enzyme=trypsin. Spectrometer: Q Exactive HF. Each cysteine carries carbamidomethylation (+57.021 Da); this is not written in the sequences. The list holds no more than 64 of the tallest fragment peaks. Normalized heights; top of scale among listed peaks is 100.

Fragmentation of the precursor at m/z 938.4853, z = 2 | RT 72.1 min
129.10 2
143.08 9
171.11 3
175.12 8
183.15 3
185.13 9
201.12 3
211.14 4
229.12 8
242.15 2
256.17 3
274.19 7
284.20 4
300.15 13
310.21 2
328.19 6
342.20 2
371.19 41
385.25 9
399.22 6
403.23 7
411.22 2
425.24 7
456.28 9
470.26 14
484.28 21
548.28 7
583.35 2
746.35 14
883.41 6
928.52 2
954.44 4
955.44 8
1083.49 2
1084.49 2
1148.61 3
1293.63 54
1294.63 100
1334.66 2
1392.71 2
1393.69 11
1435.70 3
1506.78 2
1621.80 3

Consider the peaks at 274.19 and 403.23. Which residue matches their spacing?
A residue mass of 129.04, that of glutamate (E), matches the observed gap of 129.04.

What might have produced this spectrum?
* AAIDLVPLEAHPMDEVR: 0.99

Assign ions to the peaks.
1293.63 y11+
371.19 b4+
484.28 b5+
746.35 y6+
300.15 int AID
456.28 a5+
185.13 int AI
143.08 b2+
175.12 y1+
229.12 int ID
274.19 y2+
403.23 y3+
548.28 int PLEAH
425.24 int DLVP
883.41 y7+
328.19 int DLV
954.44 y8+
211.14 int PL
183.15 int PL-CO
256.17 b3+
201.12 int ID-CO
1084.49 y9+ iso1
1392.71 y12+
583.35 b6+
1083.49 y9+
411.22 int PLEA
342.20 int IDL